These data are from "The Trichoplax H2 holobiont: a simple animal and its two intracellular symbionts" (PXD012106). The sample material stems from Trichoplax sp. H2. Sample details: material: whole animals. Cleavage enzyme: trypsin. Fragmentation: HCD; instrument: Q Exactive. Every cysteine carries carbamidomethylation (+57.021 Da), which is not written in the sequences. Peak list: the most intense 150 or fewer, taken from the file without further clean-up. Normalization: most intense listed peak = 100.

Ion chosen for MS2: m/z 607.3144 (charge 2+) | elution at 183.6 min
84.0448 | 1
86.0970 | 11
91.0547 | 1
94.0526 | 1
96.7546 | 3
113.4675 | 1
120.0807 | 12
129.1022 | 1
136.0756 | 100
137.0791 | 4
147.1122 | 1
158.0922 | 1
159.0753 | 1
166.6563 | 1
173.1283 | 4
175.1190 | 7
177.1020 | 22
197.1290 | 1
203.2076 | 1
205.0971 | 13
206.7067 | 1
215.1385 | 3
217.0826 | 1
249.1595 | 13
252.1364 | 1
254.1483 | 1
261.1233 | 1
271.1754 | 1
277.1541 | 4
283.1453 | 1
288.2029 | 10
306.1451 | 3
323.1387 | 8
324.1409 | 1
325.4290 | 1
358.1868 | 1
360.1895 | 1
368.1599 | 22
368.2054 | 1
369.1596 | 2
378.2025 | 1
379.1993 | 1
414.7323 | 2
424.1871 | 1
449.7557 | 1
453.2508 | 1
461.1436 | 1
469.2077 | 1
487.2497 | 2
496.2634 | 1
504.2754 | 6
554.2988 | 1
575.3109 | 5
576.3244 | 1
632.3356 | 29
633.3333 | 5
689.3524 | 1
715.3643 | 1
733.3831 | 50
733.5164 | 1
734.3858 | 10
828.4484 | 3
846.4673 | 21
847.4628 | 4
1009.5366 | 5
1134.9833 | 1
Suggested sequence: GFYLTGASELR
Estimated probability: 99%
PTMs: none; Error: +0.3 ppm; Cleavages seen: 8 of 10; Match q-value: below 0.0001; Protein match: Metallo-beta-lactamase domain-containing protein (TRIADDRAFT_37642, B3RTI2); Location: 529-539; Neutral mass: 1212.614 Da; Residues the ladder does not order: G1-F2, S8-E9
Peaks accounted for: 175.1190 y1 | 288.2029 y2 | 504.2754 y4 | 575.3109 y5 | 632.3356 y6 | 733.3831 y7 | 846.4673 y8 | 1009.5366 y9 | 205.0971 b2 | 368.1599 b3 | 158.0922 y1-NH3 | 271.1754 y2-NH3 | 487.2497 y4-NH3 | 358.1868 y7-H2O²⁺ | 414.7323 y8-H2O²⁺ | 496.2634 y9-H2O²⁺ | 177.1020 a2 | 159.0753 TG internal | 197.1290 LT-H2O internal | 215.1385 LT internal | 217.0826 SE internal | 249.1595 YL-CO internal | 277.1541 YL internal | 360.1895 YLT-H2O internal | 378.2025 YLT internal | 84.0448 immonium E-H2O | 86.0970 immonium L/I | 120.0807 immonium F | 136.0756 immonium Y | 137.0791 immonium Y 13C | 369.1596 b3 13C | 633.3333 y6 13C | 734.3858 y7 13C